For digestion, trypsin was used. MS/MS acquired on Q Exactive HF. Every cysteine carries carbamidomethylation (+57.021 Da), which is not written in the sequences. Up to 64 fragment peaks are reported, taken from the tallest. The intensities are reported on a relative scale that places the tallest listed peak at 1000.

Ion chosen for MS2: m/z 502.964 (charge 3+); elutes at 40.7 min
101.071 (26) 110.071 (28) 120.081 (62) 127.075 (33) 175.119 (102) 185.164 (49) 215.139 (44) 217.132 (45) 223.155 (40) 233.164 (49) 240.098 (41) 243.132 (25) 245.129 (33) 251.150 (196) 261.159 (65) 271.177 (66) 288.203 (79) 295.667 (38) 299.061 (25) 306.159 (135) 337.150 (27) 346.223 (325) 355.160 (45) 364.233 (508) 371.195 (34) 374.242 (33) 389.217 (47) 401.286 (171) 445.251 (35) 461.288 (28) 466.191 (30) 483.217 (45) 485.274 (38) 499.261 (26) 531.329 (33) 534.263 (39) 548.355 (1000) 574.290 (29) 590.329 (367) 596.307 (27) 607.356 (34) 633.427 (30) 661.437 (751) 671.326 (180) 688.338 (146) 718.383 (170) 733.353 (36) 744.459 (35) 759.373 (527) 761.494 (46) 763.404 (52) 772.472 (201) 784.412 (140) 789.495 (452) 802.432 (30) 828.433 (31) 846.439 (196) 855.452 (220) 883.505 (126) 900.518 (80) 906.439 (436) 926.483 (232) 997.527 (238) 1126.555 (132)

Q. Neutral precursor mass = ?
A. Using (m/z − 1.00728) × 3, the mass is 1505.870 Da.

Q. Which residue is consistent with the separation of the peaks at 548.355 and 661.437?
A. They sit 113.082 apart, and that matches leucine or isoleucine (L/I) (residue mass 113.084).

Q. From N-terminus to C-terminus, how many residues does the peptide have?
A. The peptide has 12 residues.

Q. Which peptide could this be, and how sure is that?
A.
#1 HLLPEQQLFILR: very strong, 99%

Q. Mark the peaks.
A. 101.07: immonium Q, 110.07: immonium H, 120.08: immonium F, 175.12: y(1), 223.16: a(2), 233.16: internal LF-CO, 251.15: b(2), 261.16: internal LF, 271.18: y(2)-NH3, 288.20: y(2), 295.67: b(5)^2, 337.15: internal PEQ-H2O, 346.22: b(3)-H2O, 355.16: internal PEQ, 364.23: b(3), 374.24: internal LFI, 389.22: internal QLF, 401.29: y(3), 461.29: b(4), 483.22: internal PEQQ, 531.33: y(4)-NH3, 548.36: y(4), 590.33: b(5), 596.31: internal PEQQL, 661.44: y(5), 718.38: b(6), 772.47: y(6)-NH3, 789.50: y(6), 828.43: b(7)-H2O, 846.44: b(7)

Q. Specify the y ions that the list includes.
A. y1, y2, y3, y4, y5 and y6.